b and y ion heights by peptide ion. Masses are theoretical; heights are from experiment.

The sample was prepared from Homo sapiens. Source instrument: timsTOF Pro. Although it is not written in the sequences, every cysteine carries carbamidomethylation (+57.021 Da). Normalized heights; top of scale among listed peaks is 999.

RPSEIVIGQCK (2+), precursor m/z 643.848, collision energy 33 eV
pico 307.143 intens. 782 (y2+)
pico 470.236 intens. 601 (b4+)
pico 492.223 intens. 426 (y4+)
pico 583.320 intens. 894 (b5+)
pico 605.308 intens. 489 (y5+)
pico 682.388 intens. 999 (b6+)
pico 704.376 intens. 314 (y6+)
pico 795.472 intens. 475 (b7+)
pico 852.494 intens. 447 (b8+)
pico 980.552 intens. 545 (b9+)
pico 1033.535 intens. 587 (y9+)

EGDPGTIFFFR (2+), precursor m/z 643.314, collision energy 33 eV
pico 469.256 intens. 385 (y3+)
pico 557.220 intens. 304 (b6+)
pico 616.324 intens. 261 (y4+)
pico 729.408 intens. 999 (y5+)
pico 830.456 intens. 258 (y6+)
pico 887.477 intens. 493 (y7+)
pico 984.530 intens. 180 (y8+)
pico 1099.557 intens. 124 (y9+)

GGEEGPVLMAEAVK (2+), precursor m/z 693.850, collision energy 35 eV
pico 244.093 intens. 689 (b3+)
pico 317.218 intens. 619 (y3+)
pico 373.135 intens. 774 (b4+)
pico 430.157 intens. 915 (b5+)
pico 446.261 intens. 999 (y4+)
pico 517.298 intens. 844 (y5+)
pico 626.278 intens. 851 (b7+)
pico 648.339 intens. 591 (y6+)
pico 739.362 intens. 471 (b8+)
pico 761.423 intens. 859 (y7+)
pico 870.403 intens. 450 (b9+)
pico 941.440 intens. 324 (b10+)
pico 957.544 intens. 703 (y9+)
pico 1014.565 intens. 584 (y10+)
pico 1143.608 intens. 506 (y11+)
pico 1240.588 intens. 162 (b13+)

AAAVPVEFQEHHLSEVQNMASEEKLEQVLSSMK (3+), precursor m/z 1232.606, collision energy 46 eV
pico 313.187 intens. 999 (b4+)
pico 452.217 intens. 469 (y4+)
pico 565.301 intens. 345 (y5+)
pico 664.370 intens. 197 (y6+)
pico 1692.316 intens. 166 (y29++)